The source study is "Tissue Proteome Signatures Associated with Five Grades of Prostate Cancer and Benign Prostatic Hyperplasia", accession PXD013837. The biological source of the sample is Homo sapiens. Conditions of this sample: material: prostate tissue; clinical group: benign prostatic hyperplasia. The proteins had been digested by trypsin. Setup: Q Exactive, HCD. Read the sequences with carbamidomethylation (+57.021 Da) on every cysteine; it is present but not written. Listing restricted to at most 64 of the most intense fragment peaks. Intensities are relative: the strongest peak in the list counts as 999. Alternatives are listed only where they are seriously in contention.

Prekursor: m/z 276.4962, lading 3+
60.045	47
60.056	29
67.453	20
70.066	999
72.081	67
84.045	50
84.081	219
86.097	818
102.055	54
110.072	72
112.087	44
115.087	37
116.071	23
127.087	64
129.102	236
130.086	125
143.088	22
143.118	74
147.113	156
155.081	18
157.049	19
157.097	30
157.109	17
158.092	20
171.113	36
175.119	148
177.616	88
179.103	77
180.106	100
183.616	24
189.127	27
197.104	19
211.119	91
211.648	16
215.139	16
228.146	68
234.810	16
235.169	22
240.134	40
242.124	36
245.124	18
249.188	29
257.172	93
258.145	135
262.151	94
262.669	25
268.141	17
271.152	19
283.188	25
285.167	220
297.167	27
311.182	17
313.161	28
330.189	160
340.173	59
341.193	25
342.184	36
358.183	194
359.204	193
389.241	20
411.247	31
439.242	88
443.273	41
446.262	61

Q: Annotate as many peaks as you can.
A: [(147.113, "y1"), (389.241, "y3"), (446.262, "y4"), (228.146, "b2"), (285.167, "b3"), (143.088, "b3^2"), (439.242, "b5"), (129.102, "y1-H2O"), (130.086, "y1-NH3"), (258.145, "y2-H2O"), (211.119, "b2-NH3"), (268.141, "b3-NH3"), (257.172, "a3"), (411.247, "a5"), (127.087, "int(GP-CO)"), (143.118, "int(GL-CO)"), (155.081, "int(GP)"), (171.113, "int(GL)"), (311.182, "int(RGP)"), (70.066, "imm(P)"), (84.045, "imm(E-H2O)"), (84.081, "imm(K-NH3)"), (86.097, "imm(L/I)"), (102.055, "imm(E)"), (112.087, "imm(R-NH3)")]

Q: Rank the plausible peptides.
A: ARGPGLEK, fairly high

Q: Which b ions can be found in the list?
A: b2, b3 and b5.